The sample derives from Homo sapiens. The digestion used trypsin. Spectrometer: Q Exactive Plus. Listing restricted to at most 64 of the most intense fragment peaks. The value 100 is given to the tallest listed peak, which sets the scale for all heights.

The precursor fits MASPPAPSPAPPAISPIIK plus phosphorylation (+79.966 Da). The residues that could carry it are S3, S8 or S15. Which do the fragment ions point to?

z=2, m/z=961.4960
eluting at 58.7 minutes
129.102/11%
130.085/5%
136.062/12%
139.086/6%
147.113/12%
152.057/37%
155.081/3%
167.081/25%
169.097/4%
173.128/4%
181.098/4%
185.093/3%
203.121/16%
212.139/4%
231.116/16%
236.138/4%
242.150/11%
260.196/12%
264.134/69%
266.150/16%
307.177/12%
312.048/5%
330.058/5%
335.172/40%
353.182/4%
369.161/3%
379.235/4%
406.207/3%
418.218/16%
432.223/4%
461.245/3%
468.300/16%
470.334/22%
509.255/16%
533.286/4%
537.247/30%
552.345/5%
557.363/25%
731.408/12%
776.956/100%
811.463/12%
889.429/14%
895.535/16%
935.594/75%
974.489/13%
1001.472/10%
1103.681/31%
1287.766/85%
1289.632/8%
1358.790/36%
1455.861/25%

There is a fit between y16²⁺ at 776.956, y13 at 1287.766 and y14 at 1358.790 and S3, and none between y16²⁺ at 776.956, y13 at 1287.766 and y14 at 1358.790 and S8. Compatible with y16²⁺ at 776.956, y9 at 935.594 and y13 at 1287.766: S3. Not compatible: S15. The modified residue is S3: MAS(ph)PPAPSPAPPAISPIIK.

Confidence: 0.99
Peak labels: 147.113 is y1 | 260.196 is y2 | 470.334 is y4 | 557.363 is y5 | 935.594 is y9 | 468.300 is y9²⁺ | 1103.681 is y11 | 552.345 is y11²⁺ | 1287.766 is y13 | 1358.790 is y14 | 1455.861 is y15 | 776.956 is y16²⁺ | 129.102 is y1-H2O | 130.085 is y1-NH3 | 811.463 is y17-H3PO4²⁺ | 369.161 is b4-H3PO4 | 537.247 is b6-H3PO4 | 889.429 is b10-H3PO4 | 167.081 is int(PS-H2O) | 169.097 is int(PA) | 185.093 is int(PS) | 266.150 is int(PPA) | 353.182 is int(PAPS) | 379.235 is int(PPAI)